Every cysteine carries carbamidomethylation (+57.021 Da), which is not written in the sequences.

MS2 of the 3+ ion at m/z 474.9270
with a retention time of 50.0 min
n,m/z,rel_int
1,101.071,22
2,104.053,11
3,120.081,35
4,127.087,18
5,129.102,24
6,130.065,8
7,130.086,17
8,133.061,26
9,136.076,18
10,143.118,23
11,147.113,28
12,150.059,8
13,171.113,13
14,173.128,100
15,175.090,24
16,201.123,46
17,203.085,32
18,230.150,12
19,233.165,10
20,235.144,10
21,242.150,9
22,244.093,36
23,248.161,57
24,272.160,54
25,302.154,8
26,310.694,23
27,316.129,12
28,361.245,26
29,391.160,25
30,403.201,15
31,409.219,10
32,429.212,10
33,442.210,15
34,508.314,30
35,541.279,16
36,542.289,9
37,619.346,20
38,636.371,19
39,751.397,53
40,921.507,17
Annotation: 173.128 (a2), 248.161 (y2), 272.160 (b3), 751.397 (y6), 201.123 (b2), 244.093 (internal DQ), 120.081 (Imm-F), 203.085 (internal AM), 508.314 (y4), 147.113 (y1), 361.245 (y3), 391.160 (internal DQF), 175.090 (internal AM-28), 129.102 (y1-18), 143.118 (internal VA-28), 101.071 (Imm-Q), 619.346 (y5-17), 636.371 (y5), 130.086 (y1-17), 921.507 (y8), 541.279 (b6-18), 403.201 (b4), 171.113 (internal VA), 230.150 (y2-18), 104.053 (Imm-M), 302.154 (internal VAM)
Interpretation: TVAMVGLDQFITK (confident)
Modifications: none; Calculated monoisotopic mass: 1421.7588 Da; Explained intensity: 80%; Bond coverage: 10 of 12; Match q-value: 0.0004; Observed mass: 1421.759 Da; Termini: one end was not made by the enzyme

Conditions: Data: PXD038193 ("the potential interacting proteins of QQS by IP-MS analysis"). The sample was obtained from Arabidopsis thaliana. Sample details: material: anthers; time: flower stage 12-15; genotype: QQS overexpression (35S:QQS-GFP); extract: anti-GFP immunoprecipitation. The proteins underwent trypsin digestion. The instrument was LTQ, and the fragmentation method was HCD.